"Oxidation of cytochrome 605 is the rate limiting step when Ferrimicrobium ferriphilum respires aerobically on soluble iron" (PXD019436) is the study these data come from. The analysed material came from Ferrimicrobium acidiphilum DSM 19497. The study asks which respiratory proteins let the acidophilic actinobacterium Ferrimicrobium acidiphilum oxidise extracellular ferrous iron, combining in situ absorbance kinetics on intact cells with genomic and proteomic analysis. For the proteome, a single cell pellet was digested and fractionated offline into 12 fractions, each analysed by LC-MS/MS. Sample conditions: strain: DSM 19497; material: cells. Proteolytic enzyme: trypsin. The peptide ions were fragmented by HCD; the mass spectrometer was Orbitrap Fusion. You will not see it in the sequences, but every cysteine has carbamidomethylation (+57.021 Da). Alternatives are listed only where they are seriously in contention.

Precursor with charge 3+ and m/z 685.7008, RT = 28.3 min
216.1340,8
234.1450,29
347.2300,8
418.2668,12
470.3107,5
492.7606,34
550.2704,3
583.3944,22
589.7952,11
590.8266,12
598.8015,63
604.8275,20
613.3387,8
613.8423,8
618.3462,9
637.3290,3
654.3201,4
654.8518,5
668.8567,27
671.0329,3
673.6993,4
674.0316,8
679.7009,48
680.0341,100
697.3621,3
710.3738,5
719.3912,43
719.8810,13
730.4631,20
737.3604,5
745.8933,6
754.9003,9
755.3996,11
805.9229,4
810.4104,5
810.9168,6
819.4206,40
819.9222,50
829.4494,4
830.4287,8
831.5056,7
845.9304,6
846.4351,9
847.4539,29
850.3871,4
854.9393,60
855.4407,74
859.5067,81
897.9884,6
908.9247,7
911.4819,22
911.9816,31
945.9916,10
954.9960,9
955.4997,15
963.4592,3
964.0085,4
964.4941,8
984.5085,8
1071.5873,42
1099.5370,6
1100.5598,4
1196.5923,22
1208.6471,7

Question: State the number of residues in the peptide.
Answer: The peptide has 18 residues.

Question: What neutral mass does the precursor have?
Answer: It is 2054.081 Da, since (m/z − 1.00728) × 3 gives that value.

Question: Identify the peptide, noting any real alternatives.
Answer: {"RLTVIFEPDHQTAEALSK": 0.99}

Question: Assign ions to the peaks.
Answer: 216.1340 y2-H2O, 234.1450 y2, 347.2300 y3, 418.2668 y4, 470.3107 b4, 492.7606 y9++, 550.2704 y10++, 583.3944 b5, 589.7952 y11-H2O++, 598.8015 y11++, 604.8275 b10++, 618.3462 y6, 654.3201 y12-H2O++, 668.8567 b11++, 679.7009 parent-H2O+++, 680.0341 parent-H2O+++ isotope, 710.3738 b12-H2O++, 719.3912 y7, 730.4631 b6, 745.8933 b13-H2O++, 754.9003 b13++, 755.3996 b13++ isotope, 810.4104 b14-H2O++, 810.9168 b14-H2O++ isotope, 819.4206 b14++, 819.9222 b14++ isotope, 829.4494 y8-H2O, 830.4287 y8-NH3, 831.5056 a7, 845.9304 b15-H2O++, 846.4351 b15-H2O++ isotope, 847.4539 y8, 854.9393 b15++, 855.4407 b15++ isotope, 859.5067 b7, 911.4819 b16++, 911.9816 b16++ isotope, 945.9916 b17-H2O++, 954.9960 b17++, 955.4997 b17++ isotope, 984.5085 y9, 1071.5873 b9, 1099.5370 y10, 1196.5923 y11, 1208.6471 b10

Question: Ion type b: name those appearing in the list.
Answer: b4, b5, b6, b7, b9, b10, b11, b13, b14, b15, b16 and b17.

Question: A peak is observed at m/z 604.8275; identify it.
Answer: m/z 604.8275 is b10++: the first 10 residues (RLTVIFEPDH), charge 2+.

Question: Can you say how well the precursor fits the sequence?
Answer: Calc. m/z 685.7005, error +0.4 ppm.